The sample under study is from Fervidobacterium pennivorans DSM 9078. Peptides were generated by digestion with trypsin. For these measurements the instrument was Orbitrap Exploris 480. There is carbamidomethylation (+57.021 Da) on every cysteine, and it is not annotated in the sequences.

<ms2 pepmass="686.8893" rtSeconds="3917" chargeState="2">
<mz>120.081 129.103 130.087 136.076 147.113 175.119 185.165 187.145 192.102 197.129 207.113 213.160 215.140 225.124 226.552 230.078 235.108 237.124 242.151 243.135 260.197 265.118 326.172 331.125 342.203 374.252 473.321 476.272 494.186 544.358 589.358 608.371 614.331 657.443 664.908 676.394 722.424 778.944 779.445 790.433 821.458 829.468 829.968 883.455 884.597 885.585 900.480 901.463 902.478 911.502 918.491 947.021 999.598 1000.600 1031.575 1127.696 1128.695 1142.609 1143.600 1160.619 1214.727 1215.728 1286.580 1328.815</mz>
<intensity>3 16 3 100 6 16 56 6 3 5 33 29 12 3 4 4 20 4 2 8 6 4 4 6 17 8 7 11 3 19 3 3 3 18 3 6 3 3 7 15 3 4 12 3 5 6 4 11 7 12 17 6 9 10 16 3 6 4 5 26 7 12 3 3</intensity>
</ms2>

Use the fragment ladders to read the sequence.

The neutral mass is 1371.764 Da for the 2+ precursor at m/z 686.8893.

y ions, from the C-terminus, starting at water plus a proton (19.018):
y1 147.113: +128.095 = K
y2 260.197: +113.084 = L/I
y4 476.272: +216.075 = a gap consistent with D + T, or E + S
y5 589.358: +113.086 = L/I
y6 676.394: +87.036 = S
y7 790.433: +114.039 = N
y8 918.491: +128.058 = Q
y9 1031.575: +113.084 = L/I
y10 1160.619: +129.044 = E
Subtracting the last y ion from MH+: 212.15 = a gap consistent with L/I + V

b-ion series, N-terminus onward, starting at 1.007 (a proton):
b2 213.160: +212.153 = a gap consistent with L/I + V
b3 342.203: +129.043 = E

Together the steps give <212.153>ELQNSL<216.075>LK, with each open stretch written as its mass. Leu and Ile weigh the same, so both are written L.

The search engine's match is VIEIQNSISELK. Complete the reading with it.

212.153: VI, 212.152 by calculation
216.075: SE, 216.075 by calculation
Total: 1371.761 Da calculated, 1371.764 Da from the precursor.

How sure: firm
Assigned peaks: 129.103 y1-H2O+, 130.087 y1-NH3+, 147.113 y1+, 185.165 a2+, 213.160 b2+, 260.197 y2+, 342.203 b3+, 476.272 y4+, 589.358 y5+, 676.394 y6+, 790.433 y7+, 900.480 y8-H2O+, 901.463 y8-NH3+, 918.491 y8+, 1031.575 y9+, 1142.609 y10-H2O+, 1143.600 y10-NH3+, 1160.619 y10+